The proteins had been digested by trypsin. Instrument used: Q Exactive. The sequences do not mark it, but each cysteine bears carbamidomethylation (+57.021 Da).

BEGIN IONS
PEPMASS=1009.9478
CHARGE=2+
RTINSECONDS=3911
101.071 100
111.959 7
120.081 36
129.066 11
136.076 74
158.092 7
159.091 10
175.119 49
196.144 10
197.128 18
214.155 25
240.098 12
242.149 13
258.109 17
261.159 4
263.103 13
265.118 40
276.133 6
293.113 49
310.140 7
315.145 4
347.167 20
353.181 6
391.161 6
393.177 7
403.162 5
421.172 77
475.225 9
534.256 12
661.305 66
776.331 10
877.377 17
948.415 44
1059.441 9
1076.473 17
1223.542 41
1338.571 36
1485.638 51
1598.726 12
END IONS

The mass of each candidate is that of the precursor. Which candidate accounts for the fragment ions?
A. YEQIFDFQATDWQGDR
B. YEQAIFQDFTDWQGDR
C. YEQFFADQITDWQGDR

A, namely YEQIFDFQATDWQGDR. For the b and y ions, the match counts are 15 for A, 9 for B and 9 for C.

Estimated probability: 0.99
Labelled peaks:
y1: 175.119
y3: 347.167
y4: 475.225
y5: 661.305
y6: 776.331
y7: 877.377
y8: 948.415
y9: 1076.473
y10: 1223.542
y11: 1338.571
y12: 1485.638
y13: 1598.726
b2: 293.113
b3: 421.172
b4: 534.256
y1-NH3: 158.092
y9-NH3: 1059.441
b3-H2O: 403.162
a2: 265.118
a3: 393.177
internal QI-CO: 214.155
internal EQ-H2O: 240.098
internal QI: 242.149
internal EQ: 258.109
internal IF: 261.159
internal FD: 263.103
internal FQ: 276.133
internal WQ: 315.145
internal DFQ: 391.161
immonium Q: 101.071
immonium F: 120.081
immonium Y: 136.076
immonium W: 159.091